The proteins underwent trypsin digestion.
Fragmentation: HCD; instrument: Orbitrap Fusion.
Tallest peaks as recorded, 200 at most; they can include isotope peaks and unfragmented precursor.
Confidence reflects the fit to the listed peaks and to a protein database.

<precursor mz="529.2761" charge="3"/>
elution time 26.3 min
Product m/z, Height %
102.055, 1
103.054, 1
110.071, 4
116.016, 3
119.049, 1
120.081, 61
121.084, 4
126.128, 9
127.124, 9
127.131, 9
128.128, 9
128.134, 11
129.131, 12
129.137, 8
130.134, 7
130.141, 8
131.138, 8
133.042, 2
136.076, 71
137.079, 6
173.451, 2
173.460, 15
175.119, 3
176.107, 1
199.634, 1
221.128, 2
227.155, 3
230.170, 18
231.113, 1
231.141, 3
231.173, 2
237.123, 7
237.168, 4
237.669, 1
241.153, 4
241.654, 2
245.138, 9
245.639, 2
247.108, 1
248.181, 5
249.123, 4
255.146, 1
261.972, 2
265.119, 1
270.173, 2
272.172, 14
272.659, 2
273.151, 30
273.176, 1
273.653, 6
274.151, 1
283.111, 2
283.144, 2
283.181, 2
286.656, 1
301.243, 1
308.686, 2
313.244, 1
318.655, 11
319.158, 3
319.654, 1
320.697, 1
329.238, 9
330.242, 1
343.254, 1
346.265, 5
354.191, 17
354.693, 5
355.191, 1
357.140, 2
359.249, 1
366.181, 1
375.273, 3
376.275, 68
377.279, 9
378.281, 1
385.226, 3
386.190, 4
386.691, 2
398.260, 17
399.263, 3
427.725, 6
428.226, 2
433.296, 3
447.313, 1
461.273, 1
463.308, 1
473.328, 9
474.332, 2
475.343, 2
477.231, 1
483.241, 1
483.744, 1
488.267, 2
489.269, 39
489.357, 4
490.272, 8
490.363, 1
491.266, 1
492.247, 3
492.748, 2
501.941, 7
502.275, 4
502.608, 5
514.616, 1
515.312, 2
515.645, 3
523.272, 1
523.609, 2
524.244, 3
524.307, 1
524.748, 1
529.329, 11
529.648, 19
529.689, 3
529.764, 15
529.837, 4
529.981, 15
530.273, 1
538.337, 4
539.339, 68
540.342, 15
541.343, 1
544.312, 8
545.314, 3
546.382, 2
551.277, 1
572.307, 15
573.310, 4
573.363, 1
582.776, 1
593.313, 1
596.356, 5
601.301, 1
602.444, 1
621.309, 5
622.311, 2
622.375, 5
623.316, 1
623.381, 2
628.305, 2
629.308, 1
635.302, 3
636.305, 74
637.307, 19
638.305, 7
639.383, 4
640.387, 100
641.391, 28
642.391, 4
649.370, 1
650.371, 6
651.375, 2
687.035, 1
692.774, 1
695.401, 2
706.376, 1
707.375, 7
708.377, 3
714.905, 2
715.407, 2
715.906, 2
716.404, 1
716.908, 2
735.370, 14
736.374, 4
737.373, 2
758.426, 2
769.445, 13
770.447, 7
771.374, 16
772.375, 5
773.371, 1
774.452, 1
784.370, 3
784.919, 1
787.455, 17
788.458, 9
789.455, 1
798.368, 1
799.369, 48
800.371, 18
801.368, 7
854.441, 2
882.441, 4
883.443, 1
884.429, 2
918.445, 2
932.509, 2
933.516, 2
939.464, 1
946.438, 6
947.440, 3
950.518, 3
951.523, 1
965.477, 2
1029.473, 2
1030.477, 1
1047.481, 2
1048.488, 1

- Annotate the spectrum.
  376.28 -> y1 +K[+229.1629], 539.34 -> y2 +Y, 270.17 -> y2²⁺, 640.39 -> y3 +T, 320.70 -> y3²⁺, 787.46 -> y4 +F, 950.52 -> y5 +Y, 329.24 -> b1 +[+229.1629]-V, 489.27 -> b2 +C[+57.0215], 636.31 -> b3 +M[+15.9949], 799.37 -> b4 +Y, 946.44 -> b5 +F, 1047.48 -> b6 +T, 359.25 -> y1-NH3, 622.38 -> y3-H2O, 769.45 -> y4-H2O, 385.23 -> y4-H2O²⁺, 932.51 -> y5-H2O, 572.31 -> b3-CH4SO, 735.37 -> b4-CH4SO, 882.44 -> b5-CH4SO, 1029.47 -> b6-H2O, 301.24 -> a1, 461.27 -> a2, 771.37 -> a4, 918.45 -> a5, 523.27 -> precursor-H2O³⁺, 221.13 -> internal FT-CO, 231.11 -> internal FT-H2O, 237.12 -> internal TY-CO, 247.11 -> internal TY-H2O, 249.12 -> internal FT, 265.12 -> internal TY, 120.08 -> Imm-F, 133.04 -> Imm-C(cam), 136.08 -> Imm-Y, 230.17 -> cleaved tag, 126.13 -> reporter ion, 127.12 -> reporter ion, 127.13 -> reporter ion, 128.13 -> reporter ion, 128.13 -> reporter ion, 129.13 -> reporter ion, 129.14 -> reporter ion, 130.13 -> reporter ion, 130.14 -> reporter ion, 131.14 -> reporter ion, 121.08 -> Imm-F isotope, 137.08 -> Imm-Y isotope, 231.17 -> cleaved tag isotope, 330.24 -> b1 isotope, 377.28 -> y1 isotope, 378.28 -> y1 2nd isotope, 490.27 -> b2 isotope, 540.34 -> y2 isotope, 541.34 -> y2 2nd isotope, 573.31 -> b3-CH4SO isotope, 623.38 -> y3-H2O isotope, 637.31 -> b3 isotope, 638.31 -> b3 2nd isotope, 641.39 -> y3 isotope, 642.39 -> y3 2nd isotope, 736.37 -> b4-CH4SO isotope, 737.37 -> b4-CH4SO 2nd isotope, 770.45 -> y4-H2O isotope, 772.38 -> a4 isotope, 773.37 -> a4 2nd isotope, 788.46 -> y4 isotope, 789.46 -> y4 2nd isotope, 800.37 -> b4 isotope, 801.37 -> b4 2nd isotope, 883.44 -> b5-CH4SO isotope, 933.52 -> y5-H2O isotope, 947.44 -> b5 isotope, 951.52 -> y5 isotope, 1030.48 -> b6-H2O isotope, 1048.49 -> b6 isotope

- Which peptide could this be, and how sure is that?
  [+229.1629]-VC[+57.0215]M[+15.9949]YFTYK[+229.1629] [99%]

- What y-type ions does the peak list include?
  y1, y2, y3, y4 and y5.

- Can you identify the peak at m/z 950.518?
  mz=950.518; ion=y5; description=the last 5 residues (YFTYK), charge 1+

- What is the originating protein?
  Elongin-C (ELOC, Q15369), residues 73 to 80.

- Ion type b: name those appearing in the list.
  b1, b2, b3, b4, b5 and b6.